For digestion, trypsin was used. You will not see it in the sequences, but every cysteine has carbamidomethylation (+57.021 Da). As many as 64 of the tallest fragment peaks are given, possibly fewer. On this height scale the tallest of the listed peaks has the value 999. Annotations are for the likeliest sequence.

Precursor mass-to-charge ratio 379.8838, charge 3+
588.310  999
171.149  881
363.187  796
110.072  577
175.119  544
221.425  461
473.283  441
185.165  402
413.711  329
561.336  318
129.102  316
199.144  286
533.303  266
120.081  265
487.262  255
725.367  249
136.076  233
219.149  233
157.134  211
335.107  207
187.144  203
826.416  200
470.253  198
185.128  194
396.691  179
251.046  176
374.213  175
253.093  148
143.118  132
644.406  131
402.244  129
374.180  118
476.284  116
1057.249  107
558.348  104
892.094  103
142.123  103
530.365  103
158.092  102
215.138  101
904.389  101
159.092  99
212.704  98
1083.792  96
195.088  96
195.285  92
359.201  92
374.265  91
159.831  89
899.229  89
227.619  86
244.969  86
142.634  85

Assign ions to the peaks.
H immonium (110.072), y1-NH3 (158.092), a2 (171.149), y1 (175.119), internal LT-CO (187.144), b2 (199.144), internal LT (215.138), internal HD (253.093), y6++ (363.187), y3 (374.213), y7++ (413.711), y8++ (470.253), y4 (473.283), y5 (588.310), y6 (725.367), y7 (826.416)

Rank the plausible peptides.
VVLTHDVAQR
Confidence in the match: 0.99
Next best: none in contention

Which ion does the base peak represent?
At m/z 588.310 the ion is y5, which denotes the last 5 residues (DVAQR), charge 1+.

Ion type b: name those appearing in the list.
b2.

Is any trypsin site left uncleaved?
Missed cleavages: none.